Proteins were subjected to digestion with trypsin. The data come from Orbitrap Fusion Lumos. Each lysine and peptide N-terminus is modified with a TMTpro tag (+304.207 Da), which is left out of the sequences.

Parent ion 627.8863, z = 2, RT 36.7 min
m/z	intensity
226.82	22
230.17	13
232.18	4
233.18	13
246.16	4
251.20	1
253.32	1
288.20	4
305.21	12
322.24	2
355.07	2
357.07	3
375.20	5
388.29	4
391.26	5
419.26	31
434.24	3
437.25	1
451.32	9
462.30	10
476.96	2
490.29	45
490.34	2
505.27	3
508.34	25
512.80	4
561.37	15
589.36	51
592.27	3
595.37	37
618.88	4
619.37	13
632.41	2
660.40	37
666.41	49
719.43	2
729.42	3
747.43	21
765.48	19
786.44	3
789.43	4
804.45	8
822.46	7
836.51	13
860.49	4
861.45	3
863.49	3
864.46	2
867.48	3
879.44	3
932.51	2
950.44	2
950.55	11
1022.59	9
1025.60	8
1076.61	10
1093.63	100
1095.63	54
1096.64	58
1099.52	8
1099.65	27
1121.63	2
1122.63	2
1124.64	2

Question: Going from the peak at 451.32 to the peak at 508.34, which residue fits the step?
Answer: The separation is 57.02, consistent with glycine (G) at residue mass 57.02.

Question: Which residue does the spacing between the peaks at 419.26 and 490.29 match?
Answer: Difference 71.03, in line with alanine (A) (residue mass 71.04).

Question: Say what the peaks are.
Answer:
y1 +K: 451.32
y2 +G: 508.34
y3 +S: 595.37
y4 +A: 666.41
y5 +V: 765.48
y6 +A: 836.51
b1 +N: 419.26
b2 +A: 490.29
b3 +V: 589.36
b4 +A: 660.40
b5 +S: 747.43
b6 +G: 804.45
b5-H2O: 729.42
b6-H2O: 786.44
a1: 391.26
a2: 462.30
a3: 561.37
a4: 632.41
a5: 719.43
precursor-H2O(2+): 618.88
precursor-NH3(2+): 619.37
intact tag: 305.21

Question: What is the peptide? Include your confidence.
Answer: NAVASGK
Chance of being right: 99%

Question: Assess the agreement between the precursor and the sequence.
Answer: Referenced to the computed m/z of 627.8867, the error is -0.7 ppm.

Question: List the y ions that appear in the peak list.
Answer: y1, y2, y3, y4, y5 and y6.